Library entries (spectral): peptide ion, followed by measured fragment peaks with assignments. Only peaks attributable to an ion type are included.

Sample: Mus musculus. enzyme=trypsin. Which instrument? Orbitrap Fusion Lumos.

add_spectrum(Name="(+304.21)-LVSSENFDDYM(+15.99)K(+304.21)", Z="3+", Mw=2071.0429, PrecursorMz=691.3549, peaks=[(451.319, 100, "y1"), (418.298, 66, "b1"), (120.080, 50, "Imm-F"), (305.214, 49, "tag ion"), (136.075, 46, "Imm-Y"), (517.366, 42, "b2"), (534.356, 32, "y2-CH4SO"), (820.472, 29, "b5"), (604.398, 27, "b3"), (934.513, 27, "b6"), (598.355, 19, "y2"), (390.303, 18, "a1"), (673.419, 12, "b4-H2O"), (697.419, 9, "y3-CH4SO"), (586.388, 7, "b3-H2O")])
Estimated probability: 0.99

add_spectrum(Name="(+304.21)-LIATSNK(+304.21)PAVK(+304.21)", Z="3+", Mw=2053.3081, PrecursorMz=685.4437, peaks=[(718.477, 100, "y4"), (418.298, 91, "b1"), (451.319, 84, "y1"), (305.214, 80, "tag ion"), (531.381, 49, "b2"), (390.303, 38, "a1"), (602.418, 30, "b3"), (550.387, 26, "y2"), (904.538, 16, "b6"), (1336.842, 16, "b7"), (2054.312, 15, "precursor"), (703.466, 14, "b4"), (621.424, 10, "y3"), (1308.847, 9, "a7"), (790.497, 8, "b5")])
Estimated probability: 0.99

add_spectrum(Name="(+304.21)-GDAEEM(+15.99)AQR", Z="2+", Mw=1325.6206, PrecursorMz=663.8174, peaks=[(631.818, 100, "precursor-CH4SO++"), (786.372, 68, "y7-CH4SO"), (175.119, 32, "y1"), (457.251, 27, "y4-CH4SO"), (677.341, 25, "b4"), (806.384, 25, "b5"), (477.262, 19, "b2"), (586.293, 18, "y5-CH4SO"), (548.299, 15, "b3"), (374.214, 13, "y3"), (778.389, 11, "a5"), (357.190, 11, "y3-NH3"), (889.420, 11, "b6-CH4SO"), (286.151, 9, "y2-NH3"), (303.177, 7, "y2"), (649.347, 7, "a4"), (158.092, 6, "y1-NH3"), (960.457, 5, "b7-CH4SO"), (850.371, 5, "y7"), (901.397, 4, "y8-CH4SO")])
Estimated probability: 0.99

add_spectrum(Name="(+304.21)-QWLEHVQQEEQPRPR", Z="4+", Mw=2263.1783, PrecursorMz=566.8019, peaks=[(619.352, 100, "b2"), (433.273, 85, "b1"), (1266.653, 83, "y10"), (110.071, 80, "Imm-H"), (861.478, 69, "b4"), (1403.712, 65, "y11"), (1167.585, 59, "y9"), (1150.559, 50, "y9-NH3"), (732.436, 48, "b3"), (159.091, 40, "Imm-W"), (1532.754, 38, "y12"), (591.357, 36, "a2"), (1831.916, 32, "y14"), (998.537, 30, "b5"), (305.214, 29, "tag ion"), (175.119, 28, "y1"), (272.172, 26, "y2"), (1022.500, 23, "y8-NH3"), (782.426, 23, "y6"), (1039.526, 22, "y8"), (267.109, 22, "internal-EH"), (1645.839, 21, "y13"), (209.139, 21, "internal-HV-CO"), (1514.739, 21, "y12-H2O"), (653.383, 21, "y5"), (636.355, 21, "y5-NH3"), (525.325, 17, "y4"), (237.134, 17, "internal-HV")])
Estimated probability: 0.99

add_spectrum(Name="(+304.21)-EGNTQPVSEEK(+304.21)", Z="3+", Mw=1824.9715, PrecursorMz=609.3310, peaks=[(451.319, 100, "y1"), (605.321, 71, "b3"), (689.345, 63, "b4-NH3"), (796.435, 59, "y4"), (305.214, 57, "tag ion"), (706.368, 47, "b4"), (434.256, 41, "b1"), (580.362, 36, "y2"), (834.419, 35, "b5"), (491.278, 24, "b2")])
Estimated probability: 0.99